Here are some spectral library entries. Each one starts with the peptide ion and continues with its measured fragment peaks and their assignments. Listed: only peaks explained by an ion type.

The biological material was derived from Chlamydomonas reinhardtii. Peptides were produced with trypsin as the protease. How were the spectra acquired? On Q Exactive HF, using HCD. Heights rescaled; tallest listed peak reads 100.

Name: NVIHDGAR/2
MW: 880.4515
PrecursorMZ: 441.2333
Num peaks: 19
110.07 22 imm. H
158.09 4 y1-NH3+
175.12 17 y1+
186.12 100 a2+
197.09 3 b2-NH3+
214.12 46 b2+
223.16 3 int(IH-CO)
251.15 9 int(IH)
253.09 6 int(HD)
278.14 48 y5++
303.18 52 y3+
327.20 3 b3+
334.68 14 y6++
381.15 3 int(HDGA)
401.18 3 y4-NH3+
418.20 27 y4+
538.24 3 y5-NH3+
555.26 48 y5+
668.35 44 y6+
Confidence: high

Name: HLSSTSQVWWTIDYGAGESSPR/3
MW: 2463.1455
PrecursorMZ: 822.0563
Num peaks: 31
110.07 9 imm. H
136.08 17 imm. Y
159.09 100 imm. W
175.12 11 y1+
187.14 10 int(TI-CO)
215.14 4 int(TI)
223.16 7 a2+
251.15 14 b2+
255.15 9 y2-NH3+
272.17 15 y2+
288.13 6 int(WT)
330.17 5 int(TID)
359.20 13 y3+
446.24 15 y4+
513.75 7 b9++
575.28 7 y5+
632.30 24 y6+
703.34 14 y7+
723.34 7 b7-H2O+
741.35 17 b7+
760.36 40 y8+
812.43 6 a8+
840.42 42 b8+
923.42 30 y9+
1026.50 25 b9+
1038.45 35 y10+
1151.53 14 y11+
1212.58 5 b10+
1252.58 17 y12+
1295.62 4 b11-H2O+
1438.66 7 y13+
Confidence: high

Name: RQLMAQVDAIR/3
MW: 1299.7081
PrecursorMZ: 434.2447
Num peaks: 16
101.07 26 imm. Q
104.05 39 imm. M
175.12 78 y1+
285.17 16 b2+
359.24 64 y3+
370.26 16 a3+
398.25 73 b3+
474.27 100 y4+
501.30 26 a4+
529.29 58 b4+
572.33 28 a5+
573.34 72 y5+
600.33 37 b5+
684.37 20 y6-NH3+
701.39 19 y6+
728.38 29 b6+
Confidence: high

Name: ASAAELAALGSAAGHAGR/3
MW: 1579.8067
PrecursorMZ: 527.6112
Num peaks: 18
131.08 29 a2+
141.07 24 b2-H2O+
159.08 33 b2+
212.10 57 b3-H2O+
230.11 31 b3+
242.15 21 int(ALG)
256.17 20 int(LAA)
272.12 20 int(AAE)
314.17 21 int(AEL)
392.20 22 y9++
448.74 25 y10++
497.26 33 y5+
568.30 31 y6+
639.33 24 y7+
726.36 27 y8+
783.38 100 y9+
896.47 27 y10+
967.51 26 y11+
Confidence: high

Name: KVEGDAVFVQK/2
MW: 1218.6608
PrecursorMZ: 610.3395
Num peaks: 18
101.07 8 imm. Q
101.11 6 a1+
120.08 17 imm. F
129.10 100 y1-H2O+
130.09 12 y1-NH3+
147.11 15 y1+
228.17 6 b2+
257.16 15 y2-H2O+
258.14 21 y2-NH3+
275.17 12 y2+
318.18 6 int(AVF)
374.24 10 y3+
521.31 12 y4+
699.37 9 b7+
846.43 14 b8+
863.46 7 y8+
992.50 16 y9+
1091.58 7 y10+
Confidence: high

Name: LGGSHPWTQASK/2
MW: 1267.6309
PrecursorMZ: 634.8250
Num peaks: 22
101.07 11 imm. Q
110.07 69 imm. H
129.10 50 y1-H2O+
130.09 25 y1-NH3+
147.11 39 y1+
171.11 12 b2+
216.13 16 y2-H2O+
234.14 43 y2+
305.18 24 y3+
339.14 14 int(GGSH)
385.18 10 int(PWT)
424.23 57 a5+
434.21 23 b5-H2O+
452.22 48 b5+
468.74 11 y8-H2O++
534.29 20 y5+
578.28 21 y11++
584.28 12 int(PWTQA)
720.37 12 y6+
799.41 12 y7-H2O+
817.42 100 y7+
1035.50 12 b10+
Confidence: high